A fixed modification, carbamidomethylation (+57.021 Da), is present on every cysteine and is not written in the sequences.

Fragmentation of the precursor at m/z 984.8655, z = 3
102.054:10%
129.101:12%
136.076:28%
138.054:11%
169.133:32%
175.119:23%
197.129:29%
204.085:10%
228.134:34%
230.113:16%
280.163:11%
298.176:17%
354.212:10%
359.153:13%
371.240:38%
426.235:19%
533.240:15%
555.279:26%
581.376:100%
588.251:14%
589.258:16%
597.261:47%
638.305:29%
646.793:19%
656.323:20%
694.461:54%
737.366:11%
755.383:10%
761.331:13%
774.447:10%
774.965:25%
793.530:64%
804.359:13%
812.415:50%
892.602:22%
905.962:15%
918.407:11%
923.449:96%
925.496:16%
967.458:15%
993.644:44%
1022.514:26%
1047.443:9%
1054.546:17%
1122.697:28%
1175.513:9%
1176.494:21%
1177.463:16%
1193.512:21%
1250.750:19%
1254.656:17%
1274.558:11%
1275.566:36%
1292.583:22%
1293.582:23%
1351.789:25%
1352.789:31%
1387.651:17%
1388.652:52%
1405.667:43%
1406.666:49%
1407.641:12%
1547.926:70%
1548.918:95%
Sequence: QHLGQQGADEEVIPVTQETVVLPIPVR - 99%
Observed mass: 2951.575 Da; Residues whose order the peaks leave open: Q1-E11, P14-V15, P23-I24, P25-V26
Identified fragments:
102.054:10% <imm(E)>
129.101:12% <none>
136.076:28% <none>
138.054:11% <none>
169.133:32% <internal PV-CO>
175.119:23% <y(1)>
197.129:29% <internal PV>
204.085:10% <none>
228.134:34% <none>
230.113:16% <internal TQ>
280.163:11% <internal PVT-H2O>
298.176:17% <internal PVT>
354.212:10% <y(3)-NH3>
359.153:13% <internal TQE>
371.240:38% <y(3)>
426.235:19% <internal PVTQ>
533.240:15% <none>
555.279:26% <internal PVTQE>
581.376:100% <y(5)>
588.251:14% <b(11)-H2O²⁺>
589.258:16% <none>
597.261:47% <b(11)²⁺>
638.305:29% <none>
646.793:19% <b(12)²⁺>
656.323:20% <internal PVTQET>
694.461:54% <y(6)>
737.366:11% <none>
755.383:10% <none>
761.331:13% <none>
774.447:10% <y(14)²⁺>
774.965:25% <none>
793.530:64% <y(7)>
804.359:13% <none>
812.415:50% <none>
892.602:22% <y(8)>
905.962:15% <none>
918.407:11% <b(9)-NH3>
923.449:96% <none>
925.496:16% <none>
967.458:15% <none>
993.644:44% <y(9)>
1022.514:26% <none>
1047.443:9% <b(10)-NH3>
1054.546:17% <none>
1122.697:28% <y(10)>
1175.513:9% <b(11)-H2O>
1176.494:21% <b(11)-NH3>
1177.463:16% <none>
1193.512:21% <b(11)>
1250.750:19% <y(11)>
1254.656:17% <none>
1274.558:11% <b(12)-H2O>
1275.566:36% <b(12)-NH3>
1292.583:22% <b(12)>
1293.582:23% <b(12) 13C>
1351.789:25% <y(12)>
1352.789:31% <y(12) 13C>
1387.651:17% <b(13)-H2O>
1388.652:52% <b(13)-NH3>
1405.667:43% <b(13)>
1406.666:49% <b(13) 13C>
1407.641:12% <none>
1547.926:70% <y(14)>
1548.918:95% <y(14) 13C>

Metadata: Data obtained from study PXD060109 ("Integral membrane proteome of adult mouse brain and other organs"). The origin of the sample is Mus musculus. Recorded for this sample: genotype: wild type; material: forebrain; extract: integral membrane fraction (carbonate-extracted); time: adult. Protease used: trypsin.